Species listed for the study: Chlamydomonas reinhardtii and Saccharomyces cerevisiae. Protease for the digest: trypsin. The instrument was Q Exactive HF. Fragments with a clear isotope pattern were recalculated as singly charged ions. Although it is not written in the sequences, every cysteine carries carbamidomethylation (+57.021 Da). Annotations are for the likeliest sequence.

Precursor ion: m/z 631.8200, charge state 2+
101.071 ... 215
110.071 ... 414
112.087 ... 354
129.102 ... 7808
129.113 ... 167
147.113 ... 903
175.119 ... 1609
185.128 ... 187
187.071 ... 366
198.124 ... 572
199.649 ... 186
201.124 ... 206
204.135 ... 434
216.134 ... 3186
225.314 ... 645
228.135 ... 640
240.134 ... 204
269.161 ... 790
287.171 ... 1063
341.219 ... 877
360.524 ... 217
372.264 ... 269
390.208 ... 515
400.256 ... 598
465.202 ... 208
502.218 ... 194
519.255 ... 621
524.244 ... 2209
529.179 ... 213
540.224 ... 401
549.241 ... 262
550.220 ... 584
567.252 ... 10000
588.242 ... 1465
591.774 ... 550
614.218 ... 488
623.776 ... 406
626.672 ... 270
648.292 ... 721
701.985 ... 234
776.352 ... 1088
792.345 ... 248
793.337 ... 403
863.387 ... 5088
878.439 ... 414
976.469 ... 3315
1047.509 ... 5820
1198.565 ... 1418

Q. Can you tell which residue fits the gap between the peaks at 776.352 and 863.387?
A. Delta = 87.035; match: serine (S) (residue mass 87.032).

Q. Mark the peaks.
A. y1 at 175.12 | y3 at 390.21 | y4 at 519.26 | y5 at 648.29 | y6 at 776.35 | y7 at 863.39 | y8 at 976.47 | y9 at 1047.51 | b2 at 216.13 | b3 at 287.17 | b4 at 400.26 | b2-H2O at 198.12 | b3-H2O at 269.16 | AL internal at 185.13 | LS internal at 201.12 | immonium Q at 101.07 | immonium R-NH3 at 112.09 | immonium R at 129.11

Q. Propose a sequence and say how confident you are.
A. SKALSQEEQSR (confident, 99%)